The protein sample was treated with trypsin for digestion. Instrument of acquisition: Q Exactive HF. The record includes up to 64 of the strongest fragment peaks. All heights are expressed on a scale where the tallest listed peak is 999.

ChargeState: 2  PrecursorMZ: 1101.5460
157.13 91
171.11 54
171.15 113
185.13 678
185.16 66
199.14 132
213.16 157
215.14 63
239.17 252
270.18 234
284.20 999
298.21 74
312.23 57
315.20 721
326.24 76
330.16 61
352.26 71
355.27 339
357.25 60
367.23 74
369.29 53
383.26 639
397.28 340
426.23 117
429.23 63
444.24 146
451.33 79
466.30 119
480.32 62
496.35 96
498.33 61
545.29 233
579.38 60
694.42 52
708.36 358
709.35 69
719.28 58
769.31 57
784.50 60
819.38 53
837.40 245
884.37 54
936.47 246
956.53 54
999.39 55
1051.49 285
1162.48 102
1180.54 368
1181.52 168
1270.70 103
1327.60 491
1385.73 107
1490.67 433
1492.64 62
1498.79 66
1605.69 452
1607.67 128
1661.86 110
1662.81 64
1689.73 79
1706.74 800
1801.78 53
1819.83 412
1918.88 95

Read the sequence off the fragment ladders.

The neutral mass is 2201.077 Da for the 2+ precursor at m/z 1101.5460.

y ions: C-terminus first, starting mass water plus a proton (19.018):
y(n) 315.20: +296.18 = a gap, not read here
y(n) 444.24: +129.04 = E
y(n) 545.29: +101.05 = T
y(n) 708.36: +163.07 = Y
y(n) 837.40: +129.04 = E
y(n) 936.47: +99.07 = V
y(n) 1051.49: +115.02 = D
y(n) 1180.54: +129.05 = E
y(n) 1327.60: +147.06 = F
y(n) 1490.67: +163.07 = Y
y(n) 1605.69: +115.02 = D
y(n) 1706.74: +101.05 = T
y(n) 1819.83: +113.09 = L/I
y(n) 1918.88: +99.05 = V
Remainder from the last y ion to MH+: 283.20 = a gap, not read here

Series: b; read from: N-terminus; start: a proton (1.007):
b2 185.13: +184.12 = a mass that would fit A + L/I
b3 284.20: +99.07 = V
b4 383.26: +99.06 = V
b5 496.35: +113.09 = L/I

Partial sequence: (184.12 Da)VVLTDYFEDVEYTE(296.18 Da). Leu and Ile weigh the same, so both are written L.

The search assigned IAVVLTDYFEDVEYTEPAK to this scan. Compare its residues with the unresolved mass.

The gap of 184.12 is IA, calculated 184.121.
The gap of 296.18 is PAK, calculated 296.185.
Its calculated mass is 2201.078 Da, and the precursor gives 2201.077.

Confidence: high
Interpreted peaks:
157.13: a2
171.11: internal AV
171.15: internal VV-CO
185.13: b2
185.16: internal VL-CO
199.14: internal VV
213.16: internal VL
215.14: internal LT
270.18: internal AVV
284.20: b3
312.23: internal VVL
315.20: y3
355.27: a4
383.26: b4
426.23: y4-H2O
429.23: internal VLTD
444.24: y4
496.35: b5
545.29: y5
579.38: b6-H2O
694.42: b7-H2O
708.36: y6
819.38: y7-H2O
837.40: y7
936.47: y8
1051.49: y9
1180.54: y10
1327.60: y11
1490.67: y12
1605.69: y13
1706.74: y14
1819.83: y15
1918.88: y16